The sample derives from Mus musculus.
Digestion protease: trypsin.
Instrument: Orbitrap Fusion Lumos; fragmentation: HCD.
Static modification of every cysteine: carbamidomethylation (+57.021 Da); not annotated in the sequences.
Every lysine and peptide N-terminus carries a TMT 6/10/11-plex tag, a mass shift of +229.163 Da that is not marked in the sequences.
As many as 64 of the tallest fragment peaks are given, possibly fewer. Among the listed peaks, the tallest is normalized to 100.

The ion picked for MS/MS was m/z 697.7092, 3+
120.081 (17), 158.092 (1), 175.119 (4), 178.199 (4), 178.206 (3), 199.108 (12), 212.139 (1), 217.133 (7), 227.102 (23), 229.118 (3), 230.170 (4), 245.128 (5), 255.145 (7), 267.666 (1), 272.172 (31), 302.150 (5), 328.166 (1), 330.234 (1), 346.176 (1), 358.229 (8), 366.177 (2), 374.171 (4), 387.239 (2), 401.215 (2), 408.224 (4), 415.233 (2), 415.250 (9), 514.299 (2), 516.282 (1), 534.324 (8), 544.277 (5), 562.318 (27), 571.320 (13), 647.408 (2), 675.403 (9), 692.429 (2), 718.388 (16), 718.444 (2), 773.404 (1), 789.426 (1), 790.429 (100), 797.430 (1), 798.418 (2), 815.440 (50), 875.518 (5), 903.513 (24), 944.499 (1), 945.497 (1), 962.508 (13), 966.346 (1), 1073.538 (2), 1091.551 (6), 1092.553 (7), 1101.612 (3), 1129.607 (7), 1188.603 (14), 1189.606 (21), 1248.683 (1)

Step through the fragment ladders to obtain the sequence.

The precursor sits at m/z 697.7092 with charge 3+, so the neutral mass is 2090.106 Da.

In the y series, reading runs from the C-terminus and begins at water plus a proton (19.018):
y1 175.119: +156.101 = R
y2 272.172: +97.053 = P
y3 401.215: +129.043 = E
y4 514.299: +113.084 = L/I
y5 571.320: +57.021 = G
y6 718.388: +147.068 = F
y7 815.440: +97.052 = P
y8 962.508: +147.068 = F
y9 1091.551: +129.043 = E
y10 1188.603: +97.052 = P
What remains between the final y ion and the whole peptide (MH+)? 902.51 = a stretch that the mass alone does not identify

Take a proton (1.007) as the start and read the b series from the N-terminus:
b1 358.229: +357.222 = Q with the terminal +229.16
b2 415.250: +57.021 = G
b3 562.318: +147.068 = F
b4 675.403: +113.085 = L/I
b5 790.429: +115.026 = D
b6 903.513: +113.084 = L/I
b8 1129.607: +226.094 = a gap consistent with E + P

Matched to QGFIDLPEFPFGLEPR, 2090.104 Da calc. The ladders do not distinguish L from I.

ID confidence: very strong, 99%
Ions assigned:
ion	m/z
y1	175.119
y2	272.172
y3	401.215
y4	514.299
y5	571.320
y6	718.388
y7	815.440
y7^2	408.224
y8	962.508
y9	1091.551
y10	1188.603
b1	358.229
b2	415.250
b3	562.318
b4	675.403
b5	790.429
b6	903.513
b8	1129.607
y1-NH3	158.092
y2-NH3	255.145
y7-H2O	797.430
y7-NH3	798.418
y8-H2O	944.499
y9-H2O	1073.538
b5-NH3	773.404
a1	330.234
a3	534.324
a4	647.408
a6	875.518
a8	1101.612
internal PE-CO	199.108
internal FP-CO	217.133
internal PE	227.102
internal ID	229.118
internal FP	245.128
internal PFG	302.150
internal PEF	374.171
internal PFGL	415.233
internal PFGLE	544.277
imm F	120.081
intact tag	230.170
y8-H2O+i	945.497
y9+i	1092.553